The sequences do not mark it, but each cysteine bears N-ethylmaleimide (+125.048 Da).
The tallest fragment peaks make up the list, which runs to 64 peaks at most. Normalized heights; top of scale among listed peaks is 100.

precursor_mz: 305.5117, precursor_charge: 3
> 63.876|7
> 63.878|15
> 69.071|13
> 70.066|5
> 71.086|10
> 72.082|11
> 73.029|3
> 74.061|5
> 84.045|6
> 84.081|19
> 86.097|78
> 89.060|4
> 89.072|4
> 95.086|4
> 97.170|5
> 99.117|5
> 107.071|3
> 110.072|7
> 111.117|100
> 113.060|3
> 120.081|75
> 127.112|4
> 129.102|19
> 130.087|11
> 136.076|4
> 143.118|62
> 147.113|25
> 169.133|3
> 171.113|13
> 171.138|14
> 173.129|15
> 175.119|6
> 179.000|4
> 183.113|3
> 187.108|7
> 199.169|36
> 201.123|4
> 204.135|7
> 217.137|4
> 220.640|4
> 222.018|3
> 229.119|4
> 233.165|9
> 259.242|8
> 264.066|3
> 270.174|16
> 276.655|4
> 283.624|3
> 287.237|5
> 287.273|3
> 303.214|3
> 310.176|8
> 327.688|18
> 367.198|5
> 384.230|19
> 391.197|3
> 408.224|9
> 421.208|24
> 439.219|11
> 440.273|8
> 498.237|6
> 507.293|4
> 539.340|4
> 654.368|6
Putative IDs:
* FIDVHRK (confidence 99%)
Theoretical neutral mass: 913.5134 Da | Error: -0.1 ppm | Bond coverage: 6 of 6 | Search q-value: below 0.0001 | Observed mass: 913.513 Da | Stretches of unproven order: none
Explained peaks: 147.113 -> y1 +K | 74.061 -> y1++ | 303.214 -> y2 +R | 440.273 -> y3 +H | 220.640 -> y3++ | 539.340 -> y4 +V | 270.174 -> y4++ | 654.368 -> y5 +D | 327.688 -> y5++ | 384.230 -> y6++ +I | 129.102 -> y1-H2O | 130.087 -> y1-NH3 | 233.165 -> a2 | 72.082 -> imm. V | 84.081 -> imm. K-NH3 | 86.097 -> imm. L/I | 110.072 -> imm. H | 120.081 -> imm. F

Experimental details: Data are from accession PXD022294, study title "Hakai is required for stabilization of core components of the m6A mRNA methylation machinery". The sample under study is from Drosophila melanogaster. Experimental condition: strain: S2R+; material: cells; genotype: control knockdown (lacZ dsRNA). The proteins had been digested by trypsin. Fragmentation by HCD; spectra measured on Q Exactive Plus.